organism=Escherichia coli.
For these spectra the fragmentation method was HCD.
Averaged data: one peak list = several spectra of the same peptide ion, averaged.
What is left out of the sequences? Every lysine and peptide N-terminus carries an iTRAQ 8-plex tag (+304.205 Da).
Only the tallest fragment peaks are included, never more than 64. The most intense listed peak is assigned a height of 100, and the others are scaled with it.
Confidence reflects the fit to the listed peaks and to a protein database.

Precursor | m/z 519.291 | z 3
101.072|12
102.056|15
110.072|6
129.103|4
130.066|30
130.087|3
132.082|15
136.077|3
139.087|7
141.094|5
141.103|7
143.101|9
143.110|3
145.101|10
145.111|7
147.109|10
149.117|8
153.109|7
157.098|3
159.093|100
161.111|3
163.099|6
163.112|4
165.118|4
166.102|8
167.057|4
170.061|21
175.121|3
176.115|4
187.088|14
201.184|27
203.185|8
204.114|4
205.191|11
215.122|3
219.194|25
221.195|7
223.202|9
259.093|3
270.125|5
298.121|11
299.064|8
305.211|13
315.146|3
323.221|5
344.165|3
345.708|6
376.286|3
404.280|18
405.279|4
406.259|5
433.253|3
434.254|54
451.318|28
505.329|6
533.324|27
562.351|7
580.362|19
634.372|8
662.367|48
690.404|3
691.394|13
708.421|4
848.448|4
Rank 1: EVEWQEK (99%)
Mods: only the fixed ones; Chemical formula: C56[13C]14H110N16[15N]2O21; Theoretical neutral mass: 1554.8503 Da; Explained intensity: 51%; Bonds covered: 6 of 6; Species: Escherichia coli; Residues whose order the peaks leave open: none
Fragment annotation: 451.318 y_1, 580.362 y_2, 708.421 y_3, 434.254 b_1, 533.324 b_2, 662.367 b_3, 848.448 b_4, 562.351 y_2-H2O, 690.404 y_3-H2O, 691.394 y_3-NH3, 345.708 y_3-H2O 2+, 406.259 a_1, 505.329 a_2, 634.372 a_3, 315.146 internal WQ, 101.072 immonium Q, 102.056 immonium E, 159.093 immonium W, 305.211 whole tag